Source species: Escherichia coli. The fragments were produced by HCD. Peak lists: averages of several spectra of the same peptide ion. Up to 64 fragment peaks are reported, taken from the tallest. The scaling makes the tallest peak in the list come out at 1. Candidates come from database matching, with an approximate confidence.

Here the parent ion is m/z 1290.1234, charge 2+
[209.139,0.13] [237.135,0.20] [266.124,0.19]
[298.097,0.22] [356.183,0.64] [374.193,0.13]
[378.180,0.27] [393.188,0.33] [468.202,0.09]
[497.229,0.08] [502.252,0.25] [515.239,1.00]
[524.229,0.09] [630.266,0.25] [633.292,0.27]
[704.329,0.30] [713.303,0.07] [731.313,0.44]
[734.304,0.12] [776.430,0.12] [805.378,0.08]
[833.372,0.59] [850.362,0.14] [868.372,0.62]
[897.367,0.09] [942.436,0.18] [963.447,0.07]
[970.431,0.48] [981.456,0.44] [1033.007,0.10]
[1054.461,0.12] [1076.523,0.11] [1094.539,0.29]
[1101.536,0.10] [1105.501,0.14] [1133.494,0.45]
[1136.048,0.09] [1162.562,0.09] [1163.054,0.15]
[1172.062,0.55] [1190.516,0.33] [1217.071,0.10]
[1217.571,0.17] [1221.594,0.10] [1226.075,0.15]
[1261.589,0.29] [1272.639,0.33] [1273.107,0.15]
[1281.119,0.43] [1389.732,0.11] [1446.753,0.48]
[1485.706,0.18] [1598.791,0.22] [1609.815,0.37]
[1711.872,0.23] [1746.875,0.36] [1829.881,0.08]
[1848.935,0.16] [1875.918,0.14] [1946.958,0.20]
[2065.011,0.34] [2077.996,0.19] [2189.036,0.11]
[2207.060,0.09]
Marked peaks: 378.180 y3 +C(+57.02)AK, 515.239 y4 +H, 630.266 y5 +D, 731.313 y6 +T, 868.372 y7 +H, 981.456 y8 +L, 1094.539 y9 +I, 1389.732 y12 +VPV, 1446.753 y13 +G, 1609.815 y14 +Y, 1746.875 y15 +H, 1875.918 y16 +E, 1946.958 y17 +A, 2077.996 y18 +M, 1172.062 y20(2+) +HQ, 1221.594 y21(2+) +V, 237.135 b2 +HV, 374.193 b3 +H, 502.252 b4 +Q, 633.292 b5 +M, 704.329 b6 +A, 833.372 b7 +E, 970.431 b8 +H, 1133.494 b9 +Y, 1190.516 b10 +G, 1485.706 b13 +VPV, 1598.791 b14 +I, 1711.872 b15 +L, 1848.935 b16 +H, 2065.011 b18 +TD, 1033.007 b18(2+), 1101.536 b19(2+) +H, 1217.071 b21(2+) +C(+57.02)A, 497.229 y4-H2O, 713.303 y6-H2O, 850.362 y7-H2O, 963.447 y8-H2O, 1076.523 y9-H2O, 2189.036 y19-NH3, 1163.054 y20-H2O(2+), 356.183 b3-H2O, 209.139 a2, 805.378 a7, 942.436 a8, 1105.501 a9, 1281.119 prec-H2O(2+), 266.124 internal-HQ, 298.097 internal-HC(+57.02), 468.202 internal-HQMA, 1217.571 b21(2+)+i
Top candidate: HVHQMAEHYGVPVILHTDHC(+57.02)AK (confidence 0.98)
PTMs: carbamidomethylation on C20 | Calculated monoisotopic mass: 2578.2322 Da | Bond coverage: 18 of 21 | Taxon: Escherichia coli